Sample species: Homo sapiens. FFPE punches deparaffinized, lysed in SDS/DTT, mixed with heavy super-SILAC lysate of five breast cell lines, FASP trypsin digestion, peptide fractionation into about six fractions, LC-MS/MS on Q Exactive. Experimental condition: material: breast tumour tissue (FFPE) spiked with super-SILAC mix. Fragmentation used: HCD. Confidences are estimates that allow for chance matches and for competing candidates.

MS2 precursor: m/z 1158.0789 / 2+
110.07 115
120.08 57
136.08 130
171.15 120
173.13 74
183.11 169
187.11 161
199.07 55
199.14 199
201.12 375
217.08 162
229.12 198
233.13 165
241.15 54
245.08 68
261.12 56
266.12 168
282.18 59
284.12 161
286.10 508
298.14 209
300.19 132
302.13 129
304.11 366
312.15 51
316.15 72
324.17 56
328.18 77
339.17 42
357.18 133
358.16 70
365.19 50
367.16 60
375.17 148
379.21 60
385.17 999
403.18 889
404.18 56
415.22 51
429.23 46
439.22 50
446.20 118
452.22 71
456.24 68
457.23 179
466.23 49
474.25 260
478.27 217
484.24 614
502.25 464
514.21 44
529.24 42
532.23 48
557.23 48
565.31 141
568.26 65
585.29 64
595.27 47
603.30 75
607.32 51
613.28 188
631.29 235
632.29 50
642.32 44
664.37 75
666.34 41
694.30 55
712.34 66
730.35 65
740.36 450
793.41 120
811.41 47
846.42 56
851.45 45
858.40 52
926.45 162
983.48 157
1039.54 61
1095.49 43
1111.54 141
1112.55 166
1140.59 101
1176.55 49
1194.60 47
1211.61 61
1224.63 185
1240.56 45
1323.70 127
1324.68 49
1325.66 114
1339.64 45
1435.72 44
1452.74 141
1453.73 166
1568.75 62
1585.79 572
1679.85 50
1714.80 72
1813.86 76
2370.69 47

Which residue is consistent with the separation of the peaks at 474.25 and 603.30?
Taking the difference yields 129.05, in agreement with glutamine (Q) with deamidation, residue mass 129.04.

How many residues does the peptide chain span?
Peptide length = 21 residues.

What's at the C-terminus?
The residue is asparagine (N).

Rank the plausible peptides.
VSDTVVEPYNATLSVHQ(+0.98)LVEN
Reliability: fairly high, 90%
Other contenders: VSDTVVEPYNATLSVHQLVEN(+0.98) - very low, 5%
Same sequence; the site is what is uncertain.

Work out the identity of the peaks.
385.17 [b4-18]; 403.18 [b4]; 484.24 [b5-18]; 1585.79 [y14]; 286.10 [int SDT-18]; 502.25 [b5]; 740.36 [y6]; 201.12 [int TV]; 304.11 [int SDT]; 474.25 [y4]; 298.14 [int DTV-18]; 199.14 [int VV]; 229.12 [int VE]; 457.23 [y4-17]; 183.11 [int TV-18]; 233.13 [int PY-28]; 217.08 [int DT]; 926.45 [y8]; 187.11 [b2]; 284.12 [b3-18]; 375.17 [int PYN]; 300.19 [int TVV]; 136.08 [imm. Y]; 302.13 [b3]; 171.15 [int VV-28]; 446.20 [int PYNA]; 110.07 [imm. H]; 1325.66 [y12]; 1140.59 [y10]; 328.18 [int VVE]; 1813.86 [y16]; 603.30 [y5]; 173.13 [int TV-28]; 316.15 [int DTV]; 1714.80 [y15]; 245.08 [y2-17]; 456.24 [y4-18]; 712.34 [b7-18]; 730.35 [b7]; 585.29 [y5-18]; 1568.75 [y14-17]; 1211.61 [y11]; 1039.54 [y9]; 282.18 [int TVV-18]; 261.12 [int PY]; 324.17 [int SVH]; 199.07 [int DT-18]; 415.22 [int DTVV]; 1194.60 [y11-17]; 429.23 [int TVVE]

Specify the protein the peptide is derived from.
Tubulin beta-4A chain (TUBB4A, P04350), residues 175 to 195; the same sequence is also encoded elsewhere (other genes: 5).

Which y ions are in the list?
y4, y5, y6, y8, y9, y10, y11, y12, y14, y15 and y16.